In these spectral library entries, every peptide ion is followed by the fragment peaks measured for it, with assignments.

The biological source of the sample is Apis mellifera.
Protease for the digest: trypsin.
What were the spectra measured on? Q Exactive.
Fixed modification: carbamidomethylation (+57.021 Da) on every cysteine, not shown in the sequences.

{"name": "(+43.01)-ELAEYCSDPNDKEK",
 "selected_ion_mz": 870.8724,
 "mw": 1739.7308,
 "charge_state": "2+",
 "mz_array": [129.102, 130.086, 136.076, 147.112, 173.055, 175.119, 185.128, 200.761, 200.781, 201.087, 226.118, 240.132, 258.143, 283.141, 286.139, 314.171, 357.176, 470.332, 596.255, 686.357, 687.343, 712.359, 730.369, 849.367, 932.437, 1092.454, 1134.867, 1192.288, 1255.504],
 "intensity_array": [124, 62, 114, 126, 503, 91, 69, 879, 183, 85, 118, 66, 77, 78, 554, 95, 329, 77, 74, 142, 122, 75, 999, 107, 150, 126, 105, 110, 133],
 "assignment": ["y1-H2O", "y1-NH3", "immonium Y", "y1", "b1", "", "internal-LA", "", "", "internal-AE", "", "", "a2", "", "b2", "internal-LAE", "b3", "", "", "", "", "y6-H2O", "y6", "", "y8", "y9", "", "", "y10"]}
Chance of being right: 90%